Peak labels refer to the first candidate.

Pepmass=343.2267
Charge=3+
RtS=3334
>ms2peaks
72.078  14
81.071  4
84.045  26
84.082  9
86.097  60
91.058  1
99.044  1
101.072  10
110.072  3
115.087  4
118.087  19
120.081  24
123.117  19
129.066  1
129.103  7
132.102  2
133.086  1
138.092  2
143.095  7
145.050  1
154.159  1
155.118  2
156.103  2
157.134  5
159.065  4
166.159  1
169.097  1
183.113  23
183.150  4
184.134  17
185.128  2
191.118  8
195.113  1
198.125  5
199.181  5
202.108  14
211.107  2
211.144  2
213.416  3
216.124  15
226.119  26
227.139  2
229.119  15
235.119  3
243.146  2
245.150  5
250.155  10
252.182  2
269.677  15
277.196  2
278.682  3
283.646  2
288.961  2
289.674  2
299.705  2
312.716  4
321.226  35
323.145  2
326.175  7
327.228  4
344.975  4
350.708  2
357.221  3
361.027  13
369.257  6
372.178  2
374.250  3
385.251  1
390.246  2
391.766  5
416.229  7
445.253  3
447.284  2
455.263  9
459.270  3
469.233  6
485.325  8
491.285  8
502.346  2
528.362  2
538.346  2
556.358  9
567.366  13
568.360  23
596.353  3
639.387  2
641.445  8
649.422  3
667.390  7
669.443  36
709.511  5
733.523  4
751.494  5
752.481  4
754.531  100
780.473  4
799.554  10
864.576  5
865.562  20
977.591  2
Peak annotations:
- Imm-L/I, 86.10
- b6, 669.44
- Imm-Q-NH3, 84.05
- y1, 118.09
- b5-H2O(2+), 269.68
- y2-NH3, 229.12
- Imm-Q, 101.07
- b5, 556.36
- Imm-K-NH3, 84.08
- b4, 485.33
- a6, 641.45
- b7(2+), 391.77
- b3, 357.22
- b5(2+), 278.68
- b2-H2O, 252.18
- a5, 528.36
- b8-NH3(2+), 447.28
- b5-H2O, 538.35
Top hit: RLSKALIQV
Estimated confidence: 99%
Molecular formula: C46H86N14O12 | Explained intensity: 28% | Bonds covered: 6 of 8 | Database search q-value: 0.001 | Organism: Homo sapiens | Precursor neutral mass: 1026.658 Da

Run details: The analysed material came from Homo sapiens. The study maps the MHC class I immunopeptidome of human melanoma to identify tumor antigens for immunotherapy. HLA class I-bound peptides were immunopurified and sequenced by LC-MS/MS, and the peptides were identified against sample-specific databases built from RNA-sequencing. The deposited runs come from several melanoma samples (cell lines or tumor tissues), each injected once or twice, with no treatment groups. The sample: extract: MHC class I immunoprecipitated peptides. The peptides were measured without protease digestion. Instrument | orbitrap.